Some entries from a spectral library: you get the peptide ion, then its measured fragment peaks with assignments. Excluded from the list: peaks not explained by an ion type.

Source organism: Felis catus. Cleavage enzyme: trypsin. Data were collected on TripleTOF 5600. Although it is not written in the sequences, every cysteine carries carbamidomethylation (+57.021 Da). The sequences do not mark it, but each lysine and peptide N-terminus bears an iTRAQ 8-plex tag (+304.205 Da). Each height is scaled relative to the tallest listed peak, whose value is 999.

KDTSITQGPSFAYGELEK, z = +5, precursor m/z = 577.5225
102.0562 142 imm E
136.0767 868 imm Y
155.0827 96 internal-GP
157.0977 226 internal-PS-CO
167.0814 183 internal-PS-H2O
185.0934 166 internal-PS
187.0717 209 internal-GE
197.1298 112 internal-IT-H2O
215.1397 155 internal-IT
221.0933 115 internal-YG
305.2119 154 tag ion
314.1511 84 internal-PSF-H2O
332.1605 94 internal-PSF
451.3172 999 y1
562.3445 196 y2-H2O
580.3613 418 y2
693.4471 122 y3
737.5096 214 b1
852.5366 523 b2
935.5698 89 b3-H2O
953.5891 121 b3
1012.6154 120 a4
1022.6024 290 b4-H2O
1040.6163 373 b4
1153.6992 225 b5
1254.7478 122 b6
1329.6969 108 y9-H2O
1382.8057 209 b7
1439.8198 230 b8
1605.8892 196 b10-H2O
Probability correct: 99%

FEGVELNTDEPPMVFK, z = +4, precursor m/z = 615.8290
305.2109 467 tag ion
451.3176 993 y1
452.2757 482 b1
581.3171 365 b2
598.3787 999 y2
638.3419 727 b3
697.4470 266 y3
709.4162 150 a4
737.4099 529 b4
866.4566 767 b5
979.5355 263 b6
1022.5975 274 y6
Probability correct: 99%